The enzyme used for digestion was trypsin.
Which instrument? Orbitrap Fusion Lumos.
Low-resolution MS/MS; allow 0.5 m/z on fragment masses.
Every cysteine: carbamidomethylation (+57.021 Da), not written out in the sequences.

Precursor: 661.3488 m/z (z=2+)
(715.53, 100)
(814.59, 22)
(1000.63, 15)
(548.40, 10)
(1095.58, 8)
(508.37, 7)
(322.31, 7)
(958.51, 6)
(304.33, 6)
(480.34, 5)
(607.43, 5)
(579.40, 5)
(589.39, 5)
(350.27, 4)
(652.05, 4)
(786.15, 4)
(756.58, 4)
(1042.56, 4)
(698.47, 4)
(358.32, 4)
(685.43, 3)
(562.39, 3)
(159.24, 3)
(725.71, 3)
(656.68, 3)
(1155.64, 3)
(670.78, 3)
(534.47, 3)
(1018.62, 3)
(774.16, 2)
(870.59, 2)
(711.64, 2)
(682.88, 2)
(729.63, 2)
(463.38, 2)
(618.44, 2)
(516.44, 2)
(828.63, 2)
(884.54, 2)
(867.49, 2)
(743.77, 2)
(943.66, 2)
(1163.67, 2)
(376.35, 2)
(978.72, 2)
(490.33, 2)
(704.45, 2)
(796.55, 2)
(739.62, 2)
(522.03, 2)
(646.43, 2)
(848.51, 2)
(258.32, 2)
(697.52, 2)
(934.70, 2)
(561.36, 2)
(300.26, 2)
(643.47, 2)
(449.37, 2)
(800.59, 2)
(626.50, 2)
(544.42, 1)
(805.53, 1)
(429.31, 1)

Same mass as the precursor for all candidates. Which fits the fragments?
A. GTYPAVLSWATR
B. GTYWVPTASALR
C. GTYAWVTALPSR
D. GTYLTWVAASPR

B
Compare the matched b and y ions: 6 for A, 12 for B, 6 for C and 6 for D.

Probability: 99%
Assigned peaks: 304.33 (b3-H2O) | 322.31 (b3) | 358.32 (y7++) | 480.34 (a4) | 508.37 (b4) | 579.40 (a5) | 589.39 (b5-H2O) | 607.43 (b5) | 618.44 (y6) | 698.47 (y7-NH3) | 704.45 (b6) | 715.53 (y7) | 805.53 (b7) | 814.59 (y8) | 1000.63 (y9)